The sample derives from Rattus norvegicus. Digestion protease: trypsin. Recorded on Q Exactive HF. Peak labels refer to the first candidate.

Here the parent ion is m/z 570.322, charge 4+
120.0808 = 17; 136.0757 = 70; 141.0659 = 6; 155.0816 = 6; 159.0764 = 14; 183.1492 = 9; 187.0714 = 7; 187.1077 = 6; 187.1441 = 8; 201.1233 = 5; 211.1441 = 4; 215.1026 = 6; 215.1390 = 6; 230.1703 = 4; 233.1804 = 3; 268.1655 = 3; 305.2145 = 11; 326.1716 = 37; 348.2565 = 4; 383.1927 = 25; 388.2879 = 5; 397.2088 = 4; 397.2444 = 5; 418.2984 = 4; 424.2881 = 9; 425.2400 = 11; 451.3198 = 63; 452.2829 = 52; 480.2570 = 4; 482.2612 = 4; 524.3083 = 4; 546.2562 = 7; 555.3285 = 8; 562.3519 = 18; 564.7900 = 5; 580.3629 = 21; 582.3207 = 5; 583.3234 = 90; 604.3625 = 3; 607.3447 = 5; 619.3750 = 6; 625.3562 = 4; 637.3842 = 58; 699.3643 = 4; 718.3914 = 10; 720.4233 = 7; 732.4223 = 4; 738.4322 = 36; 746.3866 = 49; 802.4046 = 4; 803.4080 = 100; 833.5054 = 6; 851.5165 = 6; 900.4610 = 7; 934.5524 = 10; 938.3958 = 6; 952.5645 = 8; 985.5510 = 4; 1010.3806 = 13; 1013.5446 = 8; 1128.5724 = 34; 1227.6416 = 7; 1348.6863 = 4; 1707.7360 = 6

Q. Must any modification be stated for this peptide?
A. Reportable modification: yes; a TMTpro tag on the N-terminus and a TMTpro tag on K15.

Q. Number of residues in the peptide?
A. It has 15 residues.

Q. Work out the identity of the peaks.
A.
451.3198 → y1 +K[TMTpro]
580.3629 → y2 +E
637.3842 → y3 +G
738.4322 → y4 +T
851.5165 → y5 +L
952.5645 → y6 +T
452.2829 → b1 +[TMTpro]-F
583.3234 → b2 +M
746.3866 → b3 +Y
803.4080 → b4 +G
900.4610 → b5 +P
1013.5446 → b6 +L
1128.5724 → b7 +D
1227.6416 → b8 +V
562.3519 → y2-H2O
619.3750 → y3-H2O
720.4233 → y4-H2O
833.5054 → y5-H2O
934.5524 → y6-H2O
424.2881 → a1
555.3285 → a2
718.3914 → a3
985.5510 → a6
141.0659 → int TG-H2O
155.0816 → int GP
159.0764 → int TG
183.1492 → int PL-CO
187.0714 → int GE
187.1077 → int DV-CO
187.1441 → int TL-CO
201.1233 → int VT
211.1441 → int PL
215.1026 → int DV
215.1390 → int TL
268.1655 → int GPL
326.1716 → int PLD
383.1927 → int GPLD
425.2400 → int PLDV
524.3083 → int PLDVV
625.3562 → int PLDVVT
120.0808 → immonium F
136.0757 → immonium Y
305.2145 → cleaved tag

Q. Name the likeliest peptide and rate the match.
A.
1) [TMTpro]-FMYGPLDVVTLTGEK[TMTpro] 0.99